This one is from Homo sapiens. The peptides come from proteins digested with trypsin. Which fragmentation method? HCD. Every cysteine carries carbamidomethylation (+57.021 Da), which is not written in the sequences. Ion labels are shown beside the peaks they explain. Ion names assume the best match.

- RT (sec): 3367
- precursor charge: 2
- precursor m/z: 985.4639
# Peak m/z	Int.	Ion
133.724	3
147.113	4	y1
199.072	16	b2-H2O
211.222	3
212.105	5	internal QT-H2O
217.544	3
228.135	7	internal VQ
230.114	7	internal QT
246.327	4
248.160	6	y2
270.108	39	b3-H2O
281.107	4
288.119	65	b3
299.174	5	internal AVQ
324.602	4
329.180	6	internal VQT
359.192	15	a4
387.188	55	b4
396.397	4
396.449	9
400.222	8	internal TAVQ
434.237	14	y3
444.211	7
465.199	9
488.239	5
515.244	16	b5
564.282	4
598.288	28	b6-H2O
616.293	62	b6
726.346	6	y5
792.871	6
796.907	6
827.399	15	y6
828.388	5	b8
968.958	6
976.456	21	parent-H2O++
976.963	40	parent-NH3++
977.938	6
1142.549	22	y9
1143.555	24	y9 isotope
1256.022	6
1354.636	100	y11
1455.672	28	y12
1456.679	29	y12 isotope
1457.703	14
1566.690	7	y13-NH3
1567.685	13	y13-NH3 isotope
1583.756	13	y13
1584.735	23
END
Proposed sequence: DTAVQTPDPAFTYEWTK
Probability: 99%
Modifications: none; Molecular formula: C90H128N20O30; Monoisotopic mass: 1968.9105 Da; Matched intensity: 84%; Cleavages seen: 10 of 16; Source protein: Uncharacterized protein C19orf44 (C19orf44, Q9H6X5); Organism: Homo sapiens; Order not shown by the fragments: D1-A3, P7-D8, P9-F11, Y13-E14